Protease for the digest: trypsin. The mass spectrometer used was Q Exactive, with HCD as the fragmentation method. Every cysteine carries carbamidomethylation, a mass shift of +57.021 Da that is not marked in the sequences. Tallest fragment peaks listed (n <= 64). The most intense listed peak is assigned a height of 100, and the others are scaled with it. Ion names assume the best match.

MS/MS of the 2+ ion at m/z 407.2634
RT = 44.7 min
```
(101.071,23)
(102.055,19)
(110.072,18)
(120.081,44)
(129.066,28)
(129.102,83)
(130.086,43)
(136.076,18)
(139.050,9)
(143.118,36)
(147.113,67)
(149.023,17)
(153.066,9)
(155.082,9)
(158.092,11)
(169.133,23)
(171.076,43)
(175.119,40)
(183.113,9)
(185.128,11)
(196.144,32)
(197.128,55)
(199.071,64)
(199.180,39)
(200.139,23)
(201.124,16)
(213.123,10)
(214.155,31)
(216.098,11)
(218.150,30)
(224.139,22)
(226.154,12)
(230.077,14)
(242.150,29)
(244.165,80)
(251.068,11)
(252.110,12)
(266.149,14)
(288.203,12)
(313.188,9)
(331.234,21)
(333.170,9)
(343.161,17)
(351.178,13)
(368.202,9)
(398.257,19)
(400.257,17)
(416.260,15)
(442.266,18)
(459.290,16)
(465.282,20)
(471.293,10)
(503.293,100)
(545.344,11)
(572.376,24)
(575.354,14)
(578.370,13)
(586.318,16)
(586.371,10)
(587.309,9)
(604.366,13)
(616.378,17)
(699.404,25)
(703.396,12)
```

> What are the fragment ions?
101.07 [a1], 129.10 [y1-H2O], 130.09 [y1-NH3], 147.11 [y1], 200.14 [y2-H2O], 201.12 [y2-NH3], 214.16 [a2], 218.15 [y2], 224.14 [b2-H2O], 242.15 [b2], 313.19 [QLA internal], 331.23 [y3], 398.26 [parent-H2O 2+], 442.27 [y4-NH3], 459.29 [y4], 465.28 [b4-H2O], 572.38 [y5], 578.37 [b5-H2O]

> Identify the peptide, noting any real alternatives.
  QIIQLAK: 0.99